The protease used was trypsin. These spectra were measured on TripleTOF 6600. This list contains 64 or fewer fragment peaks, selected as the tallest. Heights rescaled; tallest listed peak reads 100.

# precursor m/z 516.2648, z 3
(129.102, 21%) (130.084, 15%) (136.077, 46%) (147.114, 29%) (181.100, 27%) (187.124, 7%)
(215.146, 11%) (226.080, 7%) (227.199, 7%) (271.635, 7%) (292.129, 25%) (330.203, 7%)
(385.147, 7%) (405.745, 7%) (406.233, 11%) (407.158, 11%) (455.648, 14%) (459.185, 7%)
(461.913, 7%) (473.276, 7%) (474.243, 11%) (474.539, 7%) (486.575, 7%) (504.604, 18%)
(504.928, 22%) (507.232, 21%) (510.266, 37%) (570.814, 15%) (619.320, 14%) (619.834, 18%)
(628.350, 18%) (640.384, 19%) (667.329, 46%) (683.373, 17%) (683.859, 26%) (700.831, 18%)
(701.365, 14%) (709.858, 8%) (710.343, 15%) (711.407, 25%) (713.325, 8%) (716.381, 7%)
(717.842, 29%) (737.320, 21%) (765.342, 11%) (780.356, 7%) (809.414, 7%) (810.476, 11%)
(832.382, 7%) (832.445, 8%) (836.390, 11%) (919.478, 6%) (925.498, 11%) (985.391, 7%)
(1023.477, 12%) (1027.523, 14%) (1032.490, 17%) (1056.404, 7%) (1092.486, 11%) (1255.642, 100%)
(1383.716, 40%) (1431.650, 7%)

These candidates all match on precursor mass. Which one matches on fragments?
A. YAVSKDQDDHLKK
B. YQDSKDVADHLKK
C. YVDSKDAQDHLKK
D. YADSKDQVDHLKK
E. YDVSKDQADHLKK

Candidate B, YQDSKDVADHLKK. The b and y ions that match come to 4 for A, 15 for B, 4 for C, 4 for D and 6 for E.

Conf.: 0.99
Identified fragments: y_11 (1255.642); imm(Y) (136.077); y_12 (1383.716); precursor-H2O^3 (510.266); y_1 (147.114); y_12-NH3^2 (683.859); b_2 (292.129); y_6 (711.407); y_1-H2O (129.102); b_6 (737.320); y_5 (640.384); y_11-NH3^2 (619.834); y_11^2 (628.350); b_12^2 (700.831); y_12-H2O^2 (683.373); y_1-NH3 (130.084); y_10^2 (570.814); y_11-H2O^2 (619.320); y_8 (925.498); b_7 (836.390); b_3 (407.158); y_7 (810.476); y_12^3 (461.913); y_7^2 (405.745)